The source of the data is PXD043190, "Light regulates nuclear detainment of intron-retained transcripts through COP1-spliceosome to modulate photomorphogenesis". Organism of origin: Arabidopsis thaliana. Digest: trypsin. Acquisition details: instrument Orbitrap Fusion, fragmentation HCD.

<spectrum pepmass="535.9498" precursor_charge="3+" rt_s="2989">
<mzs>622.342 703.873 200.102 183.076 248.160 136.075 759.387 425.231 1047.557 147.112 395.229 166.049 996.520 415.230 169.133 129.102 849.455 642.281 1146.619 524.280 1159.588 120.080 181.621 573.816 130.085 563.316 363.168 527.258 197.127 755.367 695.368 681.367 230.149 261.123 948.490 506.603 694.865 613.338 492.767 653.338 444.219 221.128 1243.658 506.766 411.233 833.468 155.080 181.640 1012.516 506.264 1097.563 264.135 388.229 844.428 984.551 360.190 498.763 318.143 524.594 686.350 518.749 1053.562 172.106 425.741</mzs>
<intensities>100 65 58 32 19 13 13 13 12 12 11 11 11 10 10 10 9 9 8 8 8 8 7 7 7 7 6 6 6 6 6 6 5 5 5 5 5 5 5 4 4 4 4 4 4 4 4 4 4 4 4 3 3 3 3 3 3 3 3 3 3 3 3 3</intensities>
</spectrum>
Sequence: AQYPVVDRNPAFTK
Reliability: 99%
Chemical formula: C73H112N20O21 | Monoisotopic mass: 1604.8311 Da | Error: -2.2 ppm | Bond coverage: 10 of 13 | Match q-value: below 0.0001 | Protein match: At4g16450 (DL4250W, Q84W12) | Taxon: Arabidopsis thaliana | Order taken from the database: A1-Q2, R8-N9, P10-A11
Marked peaks:
y11 2+: 622.342
y12 2+: 703.873
b2: 200.102
b2-NH3: 183.076
y2: 248.160
Y immonium: 136.075
y13-NH3 2+: 759.387
y9: 1047.557
y1: 147.112
y3: 395.229
y11 3+: 415.230
PV-CO internal: 169.133
y1-H2O: 129.102
y10: 1146.619
y9 2+: 524.280
F immonium: 120.080
y10 2+: 573.816
y1-NH3: 130.085
y5: 563.316
b3: 363.168
PV internal: 197.127
b7-H2O: 755.367
y12-NH3 2+: 695.368
PVVDRN internal: 681.367
y2-H2O: 230.149
YP internal: 261.123
y8: 948.490
y12-H2O 2+: 694.865
y11-H2O 2+: 613.338
y11: 1243.658
y7: 833.468
YPV internal: 360.190
a2: 172.106